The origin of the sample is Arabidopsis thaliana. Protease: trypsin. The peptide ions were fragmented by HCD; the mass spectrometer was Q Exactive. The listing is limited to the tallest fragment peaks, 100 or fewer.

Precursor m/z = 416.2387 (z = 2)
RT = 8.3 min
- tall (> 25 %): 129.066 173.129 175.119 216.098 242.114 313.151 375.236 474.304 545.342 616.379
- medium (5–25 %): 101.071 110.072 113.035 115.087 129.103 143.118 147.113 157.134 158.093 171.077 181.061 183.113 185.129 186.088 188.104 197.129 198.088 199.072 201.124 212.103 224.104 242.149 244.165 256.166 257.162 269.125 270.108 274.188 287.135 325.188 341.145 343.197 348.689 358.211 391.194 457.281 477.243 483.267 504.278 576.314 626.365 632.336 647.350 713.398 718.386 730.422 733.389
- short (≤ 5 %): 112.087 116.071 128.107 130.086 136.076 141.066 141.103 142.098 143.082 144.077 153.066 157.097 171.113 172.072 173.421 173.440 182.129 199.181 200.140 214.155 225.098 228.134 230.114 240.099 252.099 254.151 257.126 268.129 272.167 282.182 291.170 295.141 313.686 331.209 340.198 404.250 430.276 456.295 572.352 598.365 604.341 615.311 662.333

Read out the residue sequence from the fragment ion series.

Neutral mass 830.463 Da (precursor m/z 416.2387, 2+).

y series, C-terminal end first, starting from the mass of water plus a proton (19.018):
y1 175.119: +156.101 = R
y2 274.188: +99.069 = V
y3 375.236: +101.048 = T
y4 474.304: +99.068 = V
y5 545.342: +71.038 = A
y6 616.379: +71.037 = A
y7 730.422: +114.043 = N
From the final y ion to the full peptide (MH+): 101.05 = T

b series (read from the N-terminus; start 1.007, a proton):
b2 216.098: +215.091 = a gap that may be N + T, or Q + S (this step gives no order)
b3 287.135: +71.037 = A

Calculated mass 830.461 Da; matched peptide TNAAVTVR.

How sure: 99%
What each peak is:
175.119 → y1
274.188 → y2
375.236 → y3
474.304 → y4
545.342 → y5
616.379 → y6
730.422 → y7
216.098 → b2
287.135 → b3
158.093 → y1-NH3
257.162 → y2-NH3
358.211 → y3-NH3
456.295 → y4-H2O
457.281 → y4-NH3
598.365 → y6-H2O
713.398 → y7-NH3
198.088 → b2-H2O
199.072 → b2-NH3
269.125 → b3-H2O
270.108 → b3-NH3
341.145 → b4-NH3
188.104 → a2
115.087 → internal AA-CO
143.082 → internal AA
143.118 → internal AV-CO
171.113 → internal AV
173.129 → internal VT-CO
183.113 → internal VT-H2O
186.088 → internal NA
201.124 → internal VT
242.149 → internal AAV
257.126 → internal NAA
343.197 → internal AAVT
112.087 → imm R-NH3